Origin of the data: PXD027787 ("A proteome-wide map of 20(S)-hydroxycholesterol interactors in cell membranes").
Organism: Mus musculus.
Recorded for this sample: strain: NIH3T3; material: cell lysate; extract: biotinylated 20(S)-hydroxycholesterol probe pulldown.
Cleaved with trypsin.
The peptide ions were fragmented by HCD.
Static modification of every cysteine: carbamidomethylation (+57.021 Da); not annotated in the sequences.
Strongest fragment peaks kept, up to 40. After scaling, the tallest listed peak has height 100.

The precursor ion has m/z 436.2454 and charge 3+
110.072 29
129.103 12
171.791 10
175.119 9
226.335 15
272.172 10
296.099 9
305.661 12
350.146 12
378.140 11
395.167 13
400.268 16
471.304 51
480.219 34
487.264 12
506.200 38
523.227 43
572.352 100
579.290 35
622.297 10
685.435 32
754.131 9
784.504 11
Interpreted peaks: 110.07 = Imm-H; 175.12 = y_1; 272.17 = y_2; 296.10 = b_2; 395.17 = b_3; 400.27 = y_3; 471.30 = y_4; 506.20 = b_4-NH3; 523.23 = b_4; 572.35 = y_5; 622.30 = b_5; 685.44 = y_6; 784.50 = y_7
Match: [Carbamyl]-HDVQVLTAKPR
Est. probability: 90%
Mods: carbamylation on the N-terminus
Calculated monoisotopic mass: 1305.7153 Da
Mass error: -0.7 ppm
Bond coverage: 9 of 10
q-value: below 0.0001
Measured neutral mass: 1305.714 Da